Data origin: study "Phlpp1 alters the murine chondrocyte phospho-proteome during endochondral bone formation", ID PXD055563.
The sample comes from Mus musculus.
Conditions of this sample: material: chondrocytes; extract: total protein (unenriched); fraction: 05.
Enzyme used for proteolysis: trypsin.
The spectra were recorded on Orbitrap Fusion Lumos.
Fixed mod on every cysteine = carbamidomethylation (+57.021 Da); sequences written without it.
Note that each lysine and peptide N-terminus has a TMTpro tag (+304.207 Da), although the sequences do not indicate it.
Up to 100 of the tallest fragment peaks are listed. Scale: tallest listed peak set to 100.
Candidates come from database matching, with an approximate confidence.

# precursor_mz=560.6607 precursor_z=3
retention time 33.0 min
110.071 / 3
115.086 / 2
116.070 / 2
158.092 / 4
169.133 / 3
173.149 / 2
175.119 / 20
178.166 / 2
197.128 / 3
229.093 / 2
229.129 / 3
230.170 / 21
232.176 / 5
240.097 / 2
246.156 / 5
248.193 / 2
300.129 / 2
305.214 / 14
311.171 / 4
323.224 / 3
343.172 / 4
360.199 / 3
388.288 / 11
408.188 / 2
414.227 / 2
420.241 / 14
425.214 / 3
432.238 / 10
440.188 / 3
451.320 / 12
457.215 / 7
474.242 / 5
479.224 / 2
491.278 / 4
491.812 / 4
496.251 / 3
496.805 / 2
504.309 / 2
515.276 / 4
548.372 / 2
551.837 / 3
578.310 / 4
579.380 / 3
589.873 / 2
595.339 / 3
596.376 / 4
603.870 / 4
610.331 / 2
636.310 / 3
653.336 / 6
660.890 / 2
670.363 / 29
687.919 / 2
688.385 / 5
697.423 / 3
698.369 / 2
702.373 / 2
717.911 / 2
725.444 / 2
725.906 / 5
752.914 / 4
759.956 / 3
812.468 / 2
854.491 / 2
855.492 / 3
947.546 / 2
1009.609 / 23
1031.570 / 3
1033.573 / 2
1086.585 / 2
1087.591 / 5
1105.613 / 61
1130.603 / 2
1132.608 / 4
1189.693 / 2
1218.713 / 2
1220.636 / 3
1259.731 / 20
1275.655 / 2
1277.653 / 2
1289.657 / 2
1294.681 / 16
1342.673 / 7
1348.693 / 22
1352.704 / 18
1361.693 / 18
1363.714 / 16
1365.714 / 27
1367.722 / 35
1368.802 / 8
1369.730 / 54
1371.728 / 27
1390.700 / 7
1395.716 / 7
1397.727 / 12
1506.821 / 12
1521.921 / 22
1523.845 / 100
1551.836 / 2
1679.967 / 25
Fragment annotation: 175.119 y1 +R; 246.156 y2 +A; 360.199 y3 +N; 474.242 y4 +N; 670.363 y6 +PV; 551.837 y7 2+ +K; 1189.693 y8 +S; 420.241 b1 +D; 491.278 b2 +A; 578.310 b3 +S; 603.870 b6 2+ +KPV; 660.890 b7 2+ +N; 717.911 b8 2+ +N; 158.092 y1-NH3; 229.129 y2-NH3; 343.172 y3-NH3; 457.215 y4-NH3; 653.336 y6-NH3; 496.805 b4-H2O 2+; 1679.967 p; 305.214 cleaved tag
Suggested sequence: DASKPVNNAR [very likely, 90%]
Mass error: -0.5 ppm; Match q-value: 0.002; Protein match: Filamin-A (Flna, Q8BTM8); Position in protein: 217-226; Precursor neutral mass: 1678.960 Da; Specificity: one end was not made by the enzyme; Residues the ladder does not order: P5-V6